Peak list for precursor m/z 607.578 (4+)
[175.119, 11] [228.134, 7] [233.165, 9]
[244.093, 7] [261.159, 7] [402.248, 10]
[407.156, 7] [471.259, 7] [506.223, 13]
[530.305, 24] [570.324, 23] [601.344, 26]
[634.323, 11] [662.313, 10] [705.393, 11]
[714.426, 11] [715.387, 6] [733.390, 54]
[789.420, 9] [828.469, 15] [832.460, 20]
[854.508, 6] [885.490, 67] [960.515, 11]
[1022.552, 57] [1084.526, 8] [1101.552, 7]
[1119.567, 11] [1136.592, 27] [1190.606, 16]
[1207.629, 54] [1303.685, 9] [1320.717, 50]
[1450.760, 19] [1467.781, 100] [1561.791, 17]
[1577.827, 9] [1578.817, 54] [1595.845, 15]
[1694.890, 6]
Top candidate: VKVDGAYVQFLANHGNLAQNIR, 0.99
Modified residues: none | Calculated mass: 2426.2819 Da | Explained intensity: 87% | Cleavages seen: 15 of 21 | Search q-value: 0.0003 | Source protein: Uncharacterized protein (BJF96_g7221, A0A2J8BXG0) | Precursor neutral mass: 2426.283 Da | Order not fixed by the main ion series: V1-A6, N20-I21
Fragment ions: 1467.781 = y13 | 885.490 = y8 | 1022.552 = y9 | 733.390 = b7 | 1578.817 = y14-NH3 | 1207.629 = y11 | 1320.717 = y12 | 1136.592 = y10 | 601.344 = y5 | 530.305 = y4 | 570.324 = b6 | 832.460 = b8 | 1450.760 = y13-NH3 | 1190.606 = y11-NH3 | 1595.845 = y14 | 828.469 = y7 | 1119.567 = y10-NH3 | 705.393 = a7 | 960.515 = b9 | 714.426 = y6 | 175.119 = y1 | 402.248 = y3 | 233.165 = internal-FL-CO | 1303.685 = y12-NH3 | 407.156 = internal-DGAY | 261.159 = internal-FL | 244.093 = internal-DGA | 228.134 = internal-VQ

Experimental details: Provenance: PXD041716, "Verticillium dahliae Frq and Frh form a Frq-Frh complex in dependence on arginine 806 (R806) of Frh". The sample was sourced from Verticillium dahliae JR2. Mycelia grown 2 days in simulated xylem medium in light; GFP-trap pull-down; chloroform-methanol extraction; trypsin digestion with RapiGest; StageTip cleanup; LC-MS/MS on Q Exactive HF (HCD); MaxQuant/Perseus label-free analysis. The sample: strain: JR2; material: mycelium; medium: simulated xylem medium; time: 2 days; extract: GFP pull-down eluate. Cleavage enzyme: trypsin. Recorded on Q Exactive HF. Note that fragments of known charge are reported as if singly charged.